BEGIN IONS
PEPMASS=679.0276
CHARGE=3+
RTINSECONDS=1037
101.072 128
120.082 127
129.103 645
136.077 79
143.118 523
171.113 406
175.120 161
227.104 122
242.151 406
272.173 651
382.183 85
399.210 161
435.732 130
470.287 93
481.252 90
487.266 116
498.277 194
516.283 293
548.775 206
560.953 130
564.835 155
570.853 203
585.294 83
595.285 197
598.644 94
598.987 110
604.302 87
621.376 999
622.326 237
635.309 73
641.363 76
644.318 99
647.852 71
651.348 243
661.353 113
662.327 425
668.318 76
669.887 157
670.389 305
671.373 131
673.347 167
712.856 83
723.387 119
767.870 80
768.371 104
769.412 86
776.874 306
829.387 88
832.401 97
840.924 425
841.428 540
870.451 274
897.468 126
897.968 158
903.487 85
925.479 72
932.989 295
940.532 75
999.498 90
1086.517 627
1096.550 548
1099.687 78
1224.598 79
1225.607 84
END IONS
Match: AVALKEAQQPEFKEYQR, 99%
PTMs: none | Chemical formula: C91H143N25O28 | Precursor mass error: +3.7 ppm | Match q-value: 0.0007 | Protein: Serine hydroxymethyltransferase (glyA, A0A1M6HMU9) | Measured neutral mass: 2034.061 Da | Stretches of unproven order: A1-V2, E6-Q8, E14-Q16
Labelled peaks: 101.072 = immonium Q, 120.082 = immonium F, 136.077 = immonium Y, 143.118 = a2, 171.113 = b2, 175.120 = y1, 242.151 = b3, 435.732 = y6^2+, 548.775 = y8^2+, 595.285 = y4, 598.644 = y14^3+, 604.302 = y9-NH3^2+, 622.326 = y15^3+, 647.852 = b12-H2O^2+, 668.318 = y10-NH3^2+, 673.347 = prec-NH3^3+, 723.387 = y5, 767.870 = y12-H2O^2+, 768.371 = y12-NH3^2+, 776.874 = y12^2+, 832.401 = y13-NH3^2+, 840.924 = y13^2+, 841.428 = y13^2+ M+1, 870.451 = y6, 897.468 = y14^2+, 897.968 = y14^2+ M+1, 932.989 = y15^2+, 999.498 = y7, 1096.550 = y8, 1224.598 = y9, 1225.607 = y9 M+1

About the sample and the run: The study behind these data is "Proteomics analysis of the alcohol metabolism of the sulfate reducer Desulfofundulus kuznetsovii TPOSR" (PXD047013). The specimen is from Desulfofundulus sp. TPOSR. Conditions of this sample: strain: TPOSR (DSM 110707); genome: GCF_011393055.1; material: cells; treatment: methanol (20 mM) as electron donor; time: mid-exponential phase. Proteins were digested with trypsin. MS/MS on Orbitrap Exploris 480, fragmentation by HCD.